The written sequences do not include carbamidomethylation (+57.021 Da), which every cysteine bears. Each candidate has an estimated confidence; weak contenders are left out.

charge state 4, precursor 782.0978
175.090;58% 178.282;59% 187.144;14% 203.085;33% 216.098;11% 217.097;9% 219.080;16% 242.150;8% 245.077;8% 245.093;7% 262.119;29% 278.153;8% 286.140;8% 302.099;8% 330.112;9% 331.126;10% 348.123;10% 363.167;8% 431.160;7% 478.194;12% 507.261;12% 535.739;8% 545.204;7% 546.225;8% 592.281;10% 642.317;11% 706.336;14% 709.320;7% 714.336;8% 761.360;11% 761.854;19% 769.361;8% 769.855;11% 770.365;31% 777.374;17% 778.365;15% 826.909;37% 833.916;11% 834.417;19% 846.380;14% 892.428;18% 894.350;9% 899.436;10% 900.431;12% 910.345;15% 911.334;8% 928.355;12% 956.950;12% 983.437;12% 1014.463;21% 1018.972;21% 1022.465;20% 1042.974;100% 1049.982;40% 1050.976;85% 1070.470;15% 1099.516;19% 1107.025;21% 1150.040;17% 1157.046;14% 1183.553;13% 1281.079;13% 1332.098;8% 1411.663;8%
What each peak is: 278.153 y2, 507.261 y4, 709.320 y6, 846.380 y7, 983.437 y8, 1070.470 y9, 535.739 y9²⁺, 1183.553 y10, 592.281 y10²⁺, 1411.663 y12, 706.336 y12²⁺, 770.365 y13²⁺, 826.909 y14²⁺, 892.428 y15²⁺, 956.950 y16²⁺, 1014.463 y17²⁺, 1042.974 y18²⁺, 1099.516 y19²⁺, 1150.040 y20²⁺, 1281.079 y22²⁺, 203.085 b2, 928.355 b8, 761.360 y13-H2O²⁺, 761.854 y13-NH3²⁺, 910.345 b8-H2O, 911.334 b8-NH3, 175.090 a2, 216.098 internal-NT, 242.150 internal-LQ, 245.077 internal-DE, 262.119 internal-FN, 286.140 internal-IGD, 302.099 internal-GDE, 331.126 internal-NTD, 363.167 internal-FNT, 478.194 internal-FNTD
Candidate: AMFNTDM(+15.99)TIGDEMLQEVLSHHSDTQMK [likely]; AM(+15.99)FNTDMTIGDEMLQEVLSHHSDTQMK [long shot]
Same sequence; the site is what is uncertain.
Observed mass: 3124.362 Da

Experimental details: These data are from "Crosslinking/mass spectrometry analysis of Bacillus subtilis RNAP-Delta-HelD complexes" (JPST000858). Sample details: organism: Bacillus subtilis; material: purified RNA polymerase complex; genotype: RNAP from helD and rpoE (delta) deletion strain; treatment: HelD added; extract: SEC-enriched crosslinked peptides; fraction: SEC fraction 5. The peptides result from digestion with trypsin. Acquisition was done on Orbitrap Fusion Lumos.